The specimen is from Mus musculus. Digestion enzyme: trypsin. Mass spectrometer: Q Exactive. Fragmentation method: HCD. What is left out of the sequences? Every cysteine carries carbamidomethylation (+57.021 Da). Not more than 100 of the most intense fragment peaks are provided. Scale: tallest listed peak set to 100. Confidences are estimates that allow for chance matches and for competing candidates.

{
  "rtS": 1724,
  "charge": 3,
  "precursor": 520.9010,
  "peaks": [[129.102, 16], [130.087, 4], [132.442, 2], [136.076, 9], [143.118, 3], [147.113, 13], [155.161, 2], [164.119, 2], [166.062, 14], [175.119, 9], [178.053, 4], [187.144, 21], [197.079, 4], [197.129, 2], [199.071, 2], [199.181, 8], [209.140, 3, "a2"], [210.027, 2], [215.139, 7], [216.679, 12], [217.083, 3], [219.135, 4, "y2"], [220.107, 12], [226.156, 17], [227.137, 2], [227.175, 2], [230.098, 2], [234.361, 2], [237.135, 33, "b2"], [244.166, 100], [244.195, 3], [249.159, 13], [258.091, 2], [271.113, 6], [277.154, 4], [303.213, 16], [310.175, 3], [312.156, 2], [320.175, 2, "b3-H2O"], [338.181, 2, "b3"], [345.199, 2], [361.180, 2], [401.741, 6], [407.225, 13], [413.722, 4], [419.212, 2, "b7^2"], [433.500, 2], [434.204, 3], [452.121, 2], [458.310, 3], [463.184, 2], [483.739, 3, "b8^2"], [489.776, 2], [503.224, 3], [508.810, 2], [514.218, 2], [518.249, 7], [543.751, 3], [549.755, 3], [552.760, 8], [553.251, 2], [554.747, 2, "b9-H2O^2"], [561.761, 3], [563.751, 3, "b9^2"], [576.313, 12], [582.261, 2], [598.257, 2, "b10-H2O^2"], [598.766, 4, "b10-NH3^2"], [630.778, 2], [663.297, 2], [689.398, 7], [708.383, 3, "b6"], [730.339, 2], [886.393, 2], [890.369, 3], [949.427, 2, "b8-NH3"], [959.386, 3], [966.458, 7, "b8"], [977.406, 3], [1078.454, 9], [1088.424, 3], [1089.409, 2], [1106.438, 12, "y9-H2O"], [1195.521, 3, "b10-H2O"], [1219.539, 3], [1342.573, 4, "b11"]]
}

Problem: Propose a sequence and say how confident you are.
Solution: {"VHTVRDEECSELS": "99%"}

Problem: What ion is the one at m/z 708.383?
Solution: You are looking at b6 at m/z 708.383, which corresponds to the first 6 residues (VHTVRD), charge 1+.